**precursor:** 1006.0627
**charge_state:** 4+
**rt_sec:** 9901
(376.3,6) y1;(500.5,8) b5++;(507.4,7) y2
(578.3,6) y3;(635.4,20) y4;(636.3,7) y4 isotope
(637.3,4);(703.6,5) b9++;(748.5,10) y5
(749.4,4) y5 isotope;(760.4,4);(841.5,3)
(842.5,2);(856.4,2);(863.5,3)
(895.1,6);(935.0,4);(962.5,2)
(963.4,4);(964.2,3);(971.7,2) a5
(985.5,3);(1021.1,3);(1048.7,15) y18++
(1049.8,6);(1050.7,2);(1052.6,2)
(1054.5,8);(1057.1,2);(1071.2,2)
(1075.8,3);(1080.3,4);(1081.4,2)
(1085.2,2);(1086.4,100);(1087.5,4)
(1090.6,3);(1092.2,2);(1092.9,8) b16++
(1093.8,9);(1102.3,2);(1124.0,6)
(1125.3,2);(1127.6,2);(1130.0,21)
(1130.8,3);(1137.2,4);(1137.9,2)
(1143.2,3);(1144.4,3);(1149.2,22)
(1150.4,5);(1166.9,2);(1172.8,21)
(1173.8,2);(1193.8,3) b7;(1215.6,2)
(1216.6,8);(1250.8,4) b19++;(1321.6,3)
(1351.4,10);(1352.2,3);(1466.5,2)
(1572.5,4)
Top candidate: [TMT6plex]-AILK[TMT6plex]DPPVILYDEATSSLDSITEETILGAMK[TMT6plex]
Reliability: confident, 99%
Lower-ranked matches: -
PTMs: a TMT 6/10/11-plex tag on the N-terminus, a TMT 6/10/11-plex tag on K4 and a TMT 6/10/11-plex tag on K31
Elemental formula: C172[13C]12H305N36[15N]3O57S
Precursor error: +0.4 ppm
Protein match: Iron-sulfur clusters transporter ABCB7, mitochondrial (ABCB7, O75027)
Protein's organism: Homo sapiens
Measured neutral mass: 4020.222 Da
Residues the ladder does not order: A1-D5, V8-I9, L10-E13, A14-S16, S17-D19, S20-I26

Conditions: Organism: Homo sapiens. Experimental condition: fraction: 18. The proteins had been digested by trypsin. MS/MS on Orbitrap Fusion Lumos, fragmentation by CID. The fragment scans are low resolution (about ±0.5 m/z).